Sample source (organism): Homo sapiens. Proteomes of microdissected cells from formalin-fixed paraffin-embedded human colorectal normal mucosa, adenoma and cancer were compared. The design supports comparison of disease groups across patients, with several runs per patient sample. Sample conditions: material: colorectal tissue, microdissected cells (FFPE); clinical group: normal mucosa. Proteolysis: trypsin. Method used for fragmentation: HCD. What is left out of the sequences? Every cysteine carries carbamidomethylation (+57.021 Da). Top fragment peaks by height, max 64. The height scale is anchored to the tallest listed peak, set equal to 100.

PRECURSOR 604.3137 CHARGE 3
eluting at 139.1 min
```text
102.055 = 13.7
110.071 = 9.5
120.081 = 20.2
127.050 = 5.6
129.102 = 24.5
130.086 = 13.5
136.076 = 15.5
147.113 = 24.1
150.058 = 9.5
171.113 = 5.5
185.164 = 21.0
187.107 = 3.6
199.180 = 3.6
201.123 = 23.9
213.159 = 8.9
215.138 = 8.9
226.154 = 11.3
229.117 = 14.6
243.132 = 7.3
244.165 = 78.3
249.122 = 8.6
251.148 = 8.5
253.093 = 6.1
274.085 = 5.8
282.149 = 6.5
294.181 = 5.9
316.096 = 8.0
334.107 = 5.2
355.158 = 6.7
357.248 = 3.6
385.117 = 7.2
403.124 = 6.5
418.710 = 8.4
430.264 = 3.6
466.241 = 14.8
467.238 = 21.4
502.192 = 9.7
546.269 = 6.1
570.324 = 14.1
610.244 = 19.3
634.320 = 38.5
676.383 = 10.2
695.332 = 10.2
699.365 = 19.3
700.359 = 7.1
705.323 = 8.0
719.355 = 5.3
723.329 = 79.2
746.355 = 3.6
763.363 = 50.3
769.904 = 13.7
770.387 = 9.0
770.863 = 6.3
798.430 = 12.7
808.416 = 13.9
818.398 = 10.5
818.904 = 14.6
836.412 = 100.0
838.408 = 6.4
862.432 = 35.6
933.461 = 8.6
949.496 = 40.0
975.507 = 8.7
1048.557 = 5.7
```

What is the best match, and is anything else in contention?
1) LHDEDLLLVEGM(ox)SVPK (near certain, 99%)

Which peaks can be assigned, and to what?
836.412 -> b7; 723.329 -> b6; 244.165 -> y2; 763.363 -> y7; 949.496 -> b8; 634.320 -> y6; 862.432 -> y8; 129.102 -> y1-H2O; 147.113 -> y1; 201.123 -> internal-DL-CO; 185.164 -> internal-LV-CO; 610.244 -> b5; 699.365 -> y7-CH4SO; 229.117 -> internal-DL; 570.324 -> y6-CH4SO; 808.416 -> a7; 102.055 -> Imm-E; 130.086 -> y1-NH3; 798.430 -> y8-CH4SO; 226.154 -> y2-H2O; 818.398 -> b7-H2O; 695.332 -> a6; 110.071 -> Imm-H; 213.159 -> internal-LV; 975.507 -> y9; 251.148 -> b2; 418.710 -> b7++; 705.323 -> b6-H2O; 316.096 -> internal-EGM(ox)-H2O; 253.093 -> internal-HD; 1048.557 -> b9; 334.107 -> internal-EGM(ox); 187.107 -> internal-SV; 430.264 -> y4

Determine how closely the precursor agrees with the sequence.
m/z calculated: 604.3134. Resulting error: +0.6 ppm.